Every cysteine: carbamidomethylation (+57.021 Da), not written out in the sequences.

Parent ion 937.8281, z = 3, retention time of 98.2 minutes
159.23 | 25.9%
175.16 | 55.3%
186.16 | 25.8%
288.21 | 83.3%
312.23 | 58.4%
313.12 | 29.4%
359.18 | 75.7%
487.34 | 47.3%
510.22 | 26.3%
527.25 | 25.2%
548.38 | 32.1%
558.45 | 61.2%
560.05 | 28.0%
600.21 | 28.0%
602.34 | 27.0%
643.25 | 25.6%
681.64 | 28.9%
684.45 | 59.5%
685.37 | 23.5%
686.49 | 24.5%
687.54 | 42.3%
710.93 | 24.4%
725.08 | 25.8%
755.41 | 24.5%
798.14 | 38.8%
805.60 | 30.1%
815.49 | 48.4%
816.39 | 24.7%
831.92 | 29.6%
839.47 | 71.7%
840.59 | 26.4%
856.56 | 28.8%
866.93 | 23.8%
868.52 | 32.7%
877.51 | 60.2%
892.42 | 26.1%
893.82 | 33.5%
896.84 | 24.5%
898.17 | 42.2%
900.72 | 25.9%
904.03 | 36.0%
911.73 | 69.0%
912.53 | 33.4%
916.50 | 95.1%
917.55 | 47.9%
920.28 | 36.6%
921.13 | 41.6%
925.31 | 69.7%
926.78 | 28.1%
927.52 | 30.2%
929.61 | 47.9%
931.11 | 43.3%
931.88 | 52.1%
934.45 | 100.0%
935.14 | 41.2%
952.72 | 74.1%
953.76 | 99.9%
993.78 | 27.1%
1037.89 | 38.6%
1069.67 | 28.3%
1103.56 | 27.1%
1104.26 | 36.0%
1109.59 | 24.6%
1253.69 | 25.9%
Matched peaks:
- y1 +R, 175.16
- y2 +L, 288.21
- y3 +A, 359.18
- y4 +Q, 487.34
- y5 +A, 558.45
- y6 +Q, 686.49
- y7 +E, 815.49
- y8 +T, 916.50
- y20²⁺, 1104.26
- b8, 839.47
- b17²⁺, 892.42
- b24-H2O²⁺, 1253.69
- p-H2O³⁺, 931.88
- y7 13C, 816.39
- b8 13C, 840.59
- y8 13C, 917.55
Top hit: HLPGLSAYIPVDVSGEFLTEQAQALR
Match probability: 99%
Alternative assignments: none found
Molecular formula: C127H199N33O39
Precursor mass error: +0.8 ppm
Order taken from the database: H1-S6, A7-Y8, I9-F17

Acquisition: Sample: Methylorubrum extorquens PA1. Proteins were subjected to digestion with trypsin. Spectra were recorded on Orbitrap Fusion using HCD fragmentation. Fragment m/z values are accurate only to about 0.5.